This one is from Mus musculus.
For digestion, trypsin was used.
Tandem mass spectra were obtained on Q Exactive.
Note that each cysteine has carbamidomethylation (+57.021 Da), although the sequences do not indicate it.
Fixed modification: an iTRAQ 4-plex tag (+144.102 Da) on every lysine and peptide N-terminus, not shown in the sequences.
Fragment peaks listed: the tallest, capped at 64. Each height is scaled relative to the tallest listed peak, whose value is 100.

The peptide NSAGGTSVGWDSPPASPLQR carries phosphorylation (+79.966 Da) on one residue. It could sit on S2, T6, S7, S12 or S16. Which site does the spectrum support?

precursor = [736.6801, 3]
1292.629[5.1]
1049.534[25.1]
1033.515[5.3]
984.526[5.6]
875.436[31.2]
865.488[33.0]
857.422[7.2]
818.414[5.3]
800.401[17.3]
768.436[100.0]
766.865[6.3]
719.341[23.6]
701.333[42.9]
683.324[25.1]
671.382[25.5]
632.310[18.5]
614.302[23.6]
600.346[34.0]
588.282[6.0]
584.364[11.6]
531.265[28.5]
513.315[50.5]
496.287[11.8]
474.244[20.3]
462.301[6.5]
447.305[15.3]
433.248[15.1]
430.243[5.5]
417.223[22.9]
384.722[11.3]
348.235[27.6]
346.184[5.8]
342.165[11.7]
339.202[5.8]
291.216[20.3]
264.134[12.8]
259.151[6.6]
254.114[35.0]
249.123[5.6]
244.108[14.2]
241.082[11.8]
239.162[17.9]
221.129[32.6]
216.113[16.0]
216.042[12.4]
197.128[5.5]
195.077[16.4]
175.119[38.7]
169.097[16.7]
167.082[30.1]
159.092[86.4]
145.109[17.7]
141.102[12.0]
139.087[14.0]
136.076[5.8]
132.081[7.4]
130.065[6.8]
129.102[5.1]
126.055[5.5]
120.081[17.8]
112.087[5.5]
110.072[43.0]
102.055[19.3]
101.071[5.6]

The modification resides on S12; written in full, NSAGGTSVGWDS[+79.9663]PPASPLQR. On the basis of y5+ at 600.346, y7+ at 768.436 and y8+ at 865.488, the site that fits is S12, not S16. Take b7+ at 719.341, b8+ at 818.414 and b9+ at 875.436: this evidence fits S12 and not S7. b6+ at 632.310, b7+ at 719.341 and b9+ at 875.436: consistent with S12, not with T6.

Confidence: 0.99
Fragment ions:
| m/z | ion |
|---|---|
| 768.436 | y7+ |
| 159.092 | immonium W |
| 513.315 | y4+ |
| 701.333 | b7-H2O+ |
| 175.119 | y1+ |
| 600.346 | y5+ |
| 865.488 | y8+ |
| 875.436 | b9+ |
| 531.265 | b5+ |
| 671.382 | y6+ |
| 1049.534 | y10-H3PO4+ |
| 614.302 | b6-H2O+ |
| 719.341 | b7+ |
| 417.223 | b3+ |
| 474.244 | b4+ |
| 632.310 | b6+ |
| 145.109 | cleaved tag |
| 800.401 | b8-H2O+ |
| 169.097 | internal PA |
| 216.113 | internal GW-CO |
| 433.248 | y8++ |
| 244.108 | internal GW |
| 141.102 | internal PA-CO |
| 496.287 | y4-NH3+ |
| 384.722 | y7++ |
| 857.422 | b9-H2O+ |
| 259.151 | b1+ |
| 339.202 | internal PLQ |
| 346.184 | b2+ |
| 101.071 | immonium Q |
| 112.087 | immonium R-NH3 |
| 818.414 | b8+ |
| 1292.629 | y12-H3PO4+ |